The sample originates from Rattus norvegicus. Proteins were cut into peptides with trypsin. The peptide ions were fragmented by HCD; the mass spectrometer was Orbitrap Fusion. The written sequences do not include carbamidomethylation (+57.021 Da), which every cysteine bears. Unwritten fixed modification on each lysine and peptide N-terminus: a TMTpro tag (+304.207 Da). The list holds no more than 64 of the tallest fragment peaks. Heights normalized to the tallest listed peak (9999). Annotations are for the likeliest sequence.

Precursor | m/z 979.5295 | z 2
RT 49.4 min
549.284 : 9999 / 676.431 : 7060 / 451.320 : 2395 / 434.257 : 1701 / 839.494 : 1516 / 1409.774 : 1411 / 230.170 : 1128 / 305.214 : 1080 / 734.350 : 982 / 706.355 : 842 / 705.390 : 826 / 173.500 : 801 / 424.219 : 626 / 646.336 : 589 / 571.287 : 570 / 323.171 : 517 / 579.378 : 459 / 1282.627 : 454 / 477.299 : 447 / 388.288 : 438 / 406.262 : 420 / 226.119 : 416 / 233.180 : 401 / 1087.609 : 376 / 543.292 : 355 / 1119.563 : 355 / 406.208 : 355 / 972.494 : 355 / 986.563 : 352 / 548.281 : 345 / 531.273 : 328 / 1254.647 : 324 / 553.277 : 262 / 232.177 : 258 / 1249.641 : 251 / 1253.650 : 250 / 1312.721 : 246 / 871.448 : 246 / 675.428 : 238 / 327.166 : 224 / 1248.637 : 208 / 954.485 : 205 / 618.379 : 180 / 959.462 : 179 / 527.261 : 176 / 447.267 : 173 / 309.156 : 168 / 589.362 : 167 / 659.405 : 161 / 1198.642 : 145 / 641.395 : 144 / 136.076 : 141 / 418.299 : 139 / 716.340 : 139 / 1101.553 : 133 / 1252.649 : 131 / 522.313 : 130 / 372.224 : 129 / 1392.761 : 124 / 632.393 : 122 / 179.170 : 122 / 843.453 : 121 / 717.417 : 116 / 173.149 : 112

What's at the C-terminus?
K = lysine.

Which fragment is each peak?
136.076 (Y immonium) | 226.119 (internal PQ) | 305.214 (cleaved tag) | 309.156 (internal PQT-H2O) | 323.171 (internal PPQ) | 327.166 (internal PQT) | 406.262 (a1) | 424.219 (internal PPQT) | 434.257 (b1) | 451.320 (y1) | 531.273 (b2-H2O) | 549.284 (b2) | 571.287 (internal PPQTF) | 579.378 (y2) | 646.336 (b3) | 659.405 (y3-NH3) | 676.431 (y3) | 705.390 (y9++) | 734.350 (internal PPQTFY) | 839.494 (y4) | 843.453 (a5) | 871.448 (b5) | 954.485 (b6-H2O) | 972.494 (b6) | 986.563 (y5) | 1087.609 (y6) | 1101.553 (b7-H2O) | 1119.563 (b7) | 1198.642 (y7-NH3) | 1282.627 (b8) | 1312.721 (y8) | 1409.774 (y9)

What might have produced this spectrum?
#1 EDPPQTFYPQK | near certain